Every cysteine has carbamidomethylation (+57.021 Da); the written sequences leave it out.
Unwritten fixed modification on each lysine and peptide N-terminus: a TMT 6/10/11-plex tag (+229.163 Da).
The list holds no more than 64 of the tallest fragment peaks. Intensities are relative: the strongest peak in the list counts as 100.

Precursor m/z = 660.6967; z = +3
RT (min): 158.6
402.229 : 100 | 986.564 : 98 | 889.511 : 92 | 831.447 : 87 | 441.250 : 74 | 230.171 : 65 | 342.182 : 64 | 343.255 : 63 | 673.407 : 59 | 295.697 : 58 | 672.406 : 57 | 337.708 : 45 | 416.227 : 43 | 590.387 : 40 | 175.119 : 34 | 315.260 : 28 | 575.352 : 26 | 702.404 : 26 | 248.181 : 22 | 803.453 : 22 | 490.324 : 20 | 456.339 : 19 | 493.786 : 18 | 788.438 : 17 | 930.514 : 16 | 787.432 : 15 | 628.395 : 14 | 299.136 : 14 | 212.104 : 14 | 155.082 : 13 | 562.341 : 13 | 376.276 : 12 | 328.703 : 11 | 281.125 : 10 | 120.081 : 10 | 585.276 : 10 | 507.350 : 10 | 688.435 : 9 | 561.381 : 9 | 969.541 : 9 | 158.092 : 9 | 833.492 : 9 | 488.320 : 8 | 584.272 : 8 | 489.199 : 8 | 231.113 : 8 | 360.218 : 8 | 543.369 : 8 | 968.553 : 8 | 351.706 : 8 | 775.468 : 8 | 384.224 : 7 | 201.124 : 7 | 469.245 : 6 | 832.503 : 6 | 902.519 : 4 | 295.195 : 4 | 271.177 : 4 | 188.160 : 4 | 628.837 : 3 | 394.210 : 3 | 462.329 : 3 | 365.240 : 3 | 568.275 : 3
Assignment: IFM(ox)EEVPGGSLSSLLR
Certainty: almost certain, 99%
Also possible: none
PTMs: oxidation on M3
Formula: C85[13C]4H147N20[15N]O27S
Calculated monoisotopic mass: 1979.0601 Da
Mass error: +4.1 ppm
Share of listed intensity explained: 44%
Cleavages seen: 9 of 15
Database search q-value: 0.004
From protein: Mitogen-activated protein kinase kinase kinase 6 (MAP3K6, O95382)
Ion assignments:
y10+ 986.56
y9+ 889.51
b5-CH4SO+ 831.45
tag ion 230.17
b1+ 343.26
y1+ 175.12
a1+ 315.26
y5+ 575.35
b4-CH4SO+ 702.40
b2+ 490.32
y10++ 493.79
b6-CH4SO+ 930.51
internal-PGGS 299.14
internal-PGG 212.10
immonium F 120.08
y6+ 688.44
y10-NH3+ 969.54
y1-NH3+ 158.09
y4+ 488.32
y10-H2O+ 968.55
y7+ 775.47
y2-NH3+ 271.18
a2+ 462.33

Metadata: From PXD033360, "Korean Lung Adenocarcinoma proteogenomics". The material is from Homo sapiens. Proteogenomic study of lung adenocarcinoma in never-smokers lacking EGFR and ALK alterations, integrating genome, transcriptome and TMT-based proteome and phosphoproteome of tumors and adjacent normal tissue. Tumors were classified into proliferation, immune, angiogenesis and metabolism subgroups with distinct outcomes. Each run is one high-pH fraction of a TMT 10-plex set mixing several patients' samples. Recorded for this sample: material: lung tissue; clinical group: never-smoker lung adenocarcinoma without EGFR or ALK alteration; extract: tryptic peptides, high-pH reversed-phase fraction, global proteome; fraction: 14. Proteins were subjected to digestion with trypsin. The instrument in this experiment was Q Exactive; ions were fragmented by HCD.